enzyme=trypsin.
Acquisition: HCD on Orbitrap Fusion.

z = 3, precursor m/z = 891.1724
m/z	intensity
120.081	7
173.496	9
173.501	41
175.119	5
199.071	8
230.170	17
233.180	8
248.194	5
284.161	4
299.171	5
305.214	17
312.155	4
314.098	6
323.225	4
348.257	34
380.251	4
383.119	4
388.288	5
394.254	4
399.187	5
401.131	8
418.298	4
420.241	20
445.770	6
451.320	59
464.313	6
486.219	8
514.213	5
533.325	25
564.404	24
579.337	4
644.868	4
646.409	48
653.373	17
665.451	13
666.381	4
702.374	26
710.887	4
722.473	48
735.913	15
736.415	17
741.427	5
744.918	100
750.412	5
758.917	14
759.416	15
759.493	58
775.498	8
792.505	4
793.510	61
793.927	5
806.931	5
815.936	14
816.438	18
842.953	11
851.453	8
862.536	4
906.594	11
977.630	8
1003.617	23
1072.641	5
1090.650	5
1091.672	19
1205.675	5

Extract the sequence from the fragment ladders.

At charge 3+, a precursor m/z of 891.1724 gives a neutral mass of 2670.495 Da.

y series, read from the C-terminus, beginning at water plus a proton (19.018):
y1 451.320: +432.302 = K(+304.21)
y2 564.404: +113.084 = L/I
y3 665.451: +101.047 = T
y4 722.473: +57.022 = G
y5 793.510: +71.037 = A
y6 906.594: +113.084 = L/I
y7 977.630: +71.036 = A
y8 1091.672: +114.042 = N
Spacing between the final y ion and MH+: 1579.83 = an unread stretch

Starting from a proton (1.007), the b series reads from the N-terminus:
b1 420.241: +419.234 = D with the terminal +304.21
b2 533.325: +113.084 = L/I
b3 646.409: +113.084 = L/I
b4 759.493: +113.084 = L/I
b6 1003.617: +244.124 = a gap that could be F + P, or L/I + M
b7 1090.650: +87.033 = S
b8 1205.675: +115.025 = D

Given the precursor mass, the b ion at 1205.675 and the y ion at 1091.672 break bonds that are 375.16 apart: an unread stretch

Reading, N- to C-terminus: [TMTpro]-DLLL(244.124 Da)SD(375.16 Da)NALAGTLK[TMTpro] (unresolved stretches are given as masses). L = Leu or Ile.

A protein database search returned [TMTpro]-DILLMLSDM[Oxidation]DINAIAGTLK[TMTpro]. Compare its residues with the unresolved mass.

244.124 = ML (calculated 244.125)
375.16 = M[Oxidation]DI (calculated 375.146)
Calculated mass 2670.483 Da; observed 2670.495 Da.

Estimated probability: 90%
Fragment ions: 451.32 is y1 | 564.40 is y2 | 665.45 is y3 | 722.47 is y4 | 793.51 is y5 | 906.59 is y6 | 977.63 is y7 | 1091.67 is y8 | 420.24 is b1 | 533.33 is b2 | 646.41 is b3 | 759.49 is b4 | 1003.62 is b6 | 1090.65 is b7 | 1205.68 is b8 | 775.50 is y5-H2O | 1072.64 is b7-H2O | 299.17 is INA internal | 305.21 is whole tag